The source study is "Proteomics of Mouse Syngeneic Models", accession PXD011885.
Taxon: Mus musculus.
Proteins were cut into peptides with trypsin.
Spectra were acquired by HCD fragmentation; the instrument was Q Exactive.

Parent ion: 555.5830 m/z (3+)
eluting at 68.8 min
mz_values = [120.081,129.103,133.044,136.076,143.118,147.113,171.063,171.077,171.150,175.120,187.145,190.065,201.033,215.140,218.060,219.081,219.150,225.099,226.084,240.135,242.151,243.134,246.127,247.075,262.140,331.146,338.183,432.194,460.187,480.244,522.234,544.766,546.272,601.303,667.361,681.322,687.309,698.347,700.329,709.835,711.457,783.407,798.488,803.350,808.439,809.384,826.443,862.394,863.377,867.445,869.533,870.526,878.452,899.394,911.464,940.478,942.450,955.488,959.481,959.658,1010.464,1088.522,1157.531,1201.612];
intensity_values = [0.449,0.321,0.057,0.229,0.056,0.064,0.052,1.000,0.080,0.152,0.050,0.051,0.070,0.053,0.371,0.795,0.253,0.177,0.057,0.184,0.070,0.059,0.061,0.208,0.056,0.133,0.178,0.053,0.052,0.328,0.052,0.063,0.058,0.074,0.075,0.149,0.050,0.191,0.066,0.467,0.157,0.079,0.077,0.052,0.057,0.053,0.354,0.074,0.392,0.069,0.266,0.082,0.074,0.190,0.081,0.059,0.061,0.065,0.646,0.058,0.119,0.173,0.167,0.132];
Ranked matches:
  DMGC(+57.02)LEPLRESDKD | 90%
Molecular formula: C66H109N19O27S2; Monoisotopic mass: 1663.7182 Da; Precursor mass error: +5.4 ppm; Matched intensity: 34%; Bonds covered: 6 of 13; Protein: Integrin alpha-L (Itgal, P24063); Position in protein: 1149-1162; Taxon: Mus musculus; Order not fixed by the main ion series: D1-M2, P7-D12, K13-D14
Explained peaks: 133.044 (C(cam) immonium), 219.081 (a2+), 247.075 (b2+), 262.140 (y2+), 331.146 (internal-GC(+57.02)L), 460.187 (internal-GC(+57.02)LE), 480.244 (y8++), 544.766 (y9++), 601.303 (y10++), 681.322 (y11++), 698.347 (internal-PLRESD), 709.835 (y12++), 942.450 (y8-NH3+), 959.481 (y8+), 1088.522 (y9+), 1201.612 (y10+)